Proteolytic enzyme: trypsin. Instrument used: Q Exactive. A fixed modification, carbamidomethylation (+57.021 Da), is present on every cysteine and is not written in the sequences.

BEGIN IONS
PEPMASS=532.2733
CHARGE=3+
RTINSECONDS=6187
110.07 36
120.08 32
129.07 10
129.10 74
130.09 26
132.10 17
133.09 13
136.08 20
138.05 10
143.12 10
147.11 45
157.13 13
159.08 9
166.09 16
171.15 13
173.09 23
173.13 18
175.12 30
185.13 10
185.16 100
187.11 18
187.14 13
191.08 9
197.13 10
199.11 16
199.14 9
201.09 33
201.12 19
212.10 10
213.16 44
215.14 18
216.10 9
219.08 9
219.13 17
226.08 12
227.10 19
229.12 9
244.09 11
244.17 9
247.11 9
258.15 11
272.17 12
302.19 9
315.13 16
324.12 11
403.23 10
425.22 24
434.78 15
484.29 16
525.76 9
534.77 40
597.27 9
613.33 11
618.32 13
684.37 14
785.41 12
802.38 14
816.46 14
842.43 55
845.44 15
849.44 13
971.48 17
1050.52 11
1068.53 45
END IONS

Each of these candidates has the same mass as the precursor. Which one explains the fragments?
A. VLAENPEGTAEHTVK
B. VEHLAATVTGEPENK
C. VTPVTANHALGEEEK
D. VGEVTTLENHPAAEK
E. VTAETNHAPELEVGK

A = VLAENPEGTAEHTVK. Count the b and y ions that match: 10 for A, 2 for B, 2 for C, 2 for D and 2 for E.

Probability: 99%
Matched peaks:
- 147.11: y1
- 484.29: y4
- 613.33: y5
- 684.37: y6
- 785.41: y7
- 842.43: y8
- 971.48: y9
- 1068.53: y10
- 534.77: y10^2+
- 213.16: b2
- 129.10: y1-H2O
- 130.09: y1-NH3
- 1050.52: y10-H2O
- 525.76: y10-H2O^2+
- 185.16: a2
- 315.13: internal AEN
- 110.07: immonium H